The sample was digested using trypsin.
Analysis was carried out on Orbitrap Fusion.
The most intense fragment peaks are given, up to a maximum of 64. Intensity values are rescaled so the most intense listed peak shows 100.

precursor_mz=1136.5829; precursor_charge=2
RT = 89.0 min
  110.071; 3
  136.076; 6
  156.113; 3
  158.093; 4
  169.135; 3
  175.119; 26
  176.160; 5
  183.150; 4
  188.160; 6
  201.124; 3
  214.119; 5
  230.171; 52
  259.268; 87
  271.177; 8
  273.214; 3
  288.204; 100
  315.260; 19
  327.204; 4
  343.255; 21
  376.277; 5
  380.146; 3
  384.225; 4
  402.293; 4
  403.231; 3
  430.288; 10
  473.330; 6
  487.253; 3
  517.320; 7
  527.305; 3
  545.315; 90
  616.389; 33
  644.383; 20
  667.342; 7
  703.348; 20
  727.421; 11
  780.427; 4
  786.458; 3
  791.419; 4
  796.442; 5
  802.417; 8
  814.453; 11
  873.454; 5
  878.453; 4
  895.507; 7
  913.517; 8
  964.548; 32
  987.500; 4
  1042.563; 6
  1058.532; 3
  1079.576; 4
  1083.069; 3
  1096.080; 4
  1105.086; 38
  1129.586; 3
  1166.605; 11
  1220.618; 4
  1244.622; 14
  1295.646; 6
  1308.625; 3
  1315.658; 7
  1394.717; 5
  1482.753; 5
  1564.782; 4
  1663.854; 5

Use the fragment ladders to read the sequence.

Charge 2+ and m/z 1136.5829 put the neutral mass of the precursor at 2271.151 Da.

y-ion series, C-terminus onward, starting at 19.018 (water plus a proton):
y1 175.119: +156.101 = R
y2 288.204: +113.085 = L/I
y3 403.231: +115.027 = D
y5 667.342: +264.111 = possibly T + Y
y6 780.427: +113.085 = L/I
y8 964.548: +184.121 = possibly A + L/I
y9 1079.576: +115.028 = D
y10 1166.605: +87.029 = S
y11 1295.646: +129.041 = E
y12 1394.717: +99.071 = V
From: last y ion; to: whole peptide (MH+); difference: 877.44 = an unassigned stretch

b ladder, read from the N-terminal end, beginning with a proton (1.007):
b1 343.255: +342.248 = L/I with the terminal +229.16
b2 430.288: +87.033 = S
b3 545.315: +115.027 = D
b4 644.383: +99.068 = V
b5 791.419: +147.036 = M(+15.99)
b6 878.453: +87.034 = S
b(n) 1308.625: +430.172 = an unassigned stretch

Combined: [TMT6plex]-LSDVM[Oxidation]SVESD[gap 184.121]L[gap 264.111]DLR. These steps give only the mass of each gap. L is written for L/I.

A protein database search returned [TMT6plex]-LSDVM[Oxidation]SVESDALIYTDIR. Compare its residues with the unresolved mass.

The gap of 184.121 is AL, calculated 184.121.
The gap of 264.111 is YT, calculated 264.111.
Peptide mass: 2271.151 Da (calculated).

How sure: confident
Assigned peaks: y2 = 288.204, b3 = 545.315, intact tag = 230.171, a4 = 616.389, y8 = 964.548, y1 = 175.119, b1 = 343.255, b4 = 644.383, a1 = 315.260, b10-CH4SO = 1244.622, b5-CH4SO = 727.421, y10 = 1166.605, b6-CH4SO = 814.453, b2 = 430.288, b7-CH4SO = 913.517, y2-NH3 = 271.177, y5 = 667.342, b11-CH4SO = 1315.658, a3 = 517.320, immonium Y = 136.076, b8-CH4SO = 1042.563, y11 = 1295.646, y15-CH4SO = 1663.854, y12 = 1394.717, a2 = 402.293, y14-CH4SO = 1564.782, y6 = 780.427, y1-NH3 = 158.093, b5 = 791.419, b6 = 878.453, y9 = 1079.576, internal YTD = 380.146, b10 = 1308.625, y3 = 403.231, b3-H2O = 527.305, y4-NH3 = 487.253